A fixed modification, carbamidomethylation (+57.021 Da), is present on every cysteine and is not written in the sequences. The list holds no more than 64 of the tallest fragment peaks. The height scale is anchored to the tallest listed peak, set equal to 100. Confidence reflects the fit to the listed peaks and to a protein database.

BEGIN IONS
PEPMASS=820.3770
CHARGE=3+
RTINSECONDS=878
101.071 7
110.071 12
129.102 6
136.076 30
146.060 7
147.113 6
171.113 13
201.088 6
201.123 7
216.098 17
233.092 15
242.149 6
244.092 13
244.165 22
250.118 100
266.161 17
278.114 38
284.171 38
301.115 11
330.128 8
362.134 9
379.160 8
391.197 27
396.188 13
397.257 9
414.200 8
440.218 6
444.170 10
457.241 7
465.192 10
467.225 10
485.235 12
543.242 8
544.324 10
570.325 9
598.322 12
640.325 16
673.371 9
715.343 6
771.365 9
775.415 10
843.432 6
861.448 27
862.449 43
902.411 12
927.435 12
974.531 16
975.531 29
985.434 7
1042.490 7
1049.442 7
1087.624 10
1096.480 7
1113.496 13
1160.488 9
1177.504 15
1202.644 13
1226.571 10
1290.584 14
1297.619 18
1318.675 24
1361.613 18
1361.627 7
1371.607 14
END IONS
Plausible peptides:
* NYISQYSEIAIQM[Oxidation]MMHMQPK - 0.90
* NYISQYSEIAIQMM[Oxidation]MHMQPK - 0.05
Positional isomers that this scan does not fully resolve.
Modified residues: oxidation on M13; Formula: C106H167N27O32S4; Backbone bonds with an ion: 13 of 19; Neutral mass: 2458.109 Da; Residues the ladder does not order: N1-Y2, S4-Q5, Y6-E8, H16-Q18
Annotated peaks, taking the likeliest candidate:
101.071: immonium Q
110.071: immonium H
129.102: y1-H2O
136.076: immonium Y
147.113: y1
244.165: y2
250.118: a2
278.114: b2
379.160: int. SQY
391.197: b3
640.325: y5
771.365: y6
902.411: y7
927.435: y15^2
985.434: b8
1049.442: y8
1113.496: y9-CH4SO
1160.488: y9-NH3
1177.504: y9
1290.584: y10
1297.619: y11-CH4SO
1361.613: y11

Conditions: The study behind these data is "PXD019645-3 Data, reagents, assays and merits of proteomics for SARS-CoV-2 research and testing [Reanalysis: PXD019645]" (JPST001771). Sample conditions: material: cells. Proteolytic enzyme: trypsin. Instrument | Orbitrap Fusion Lumos.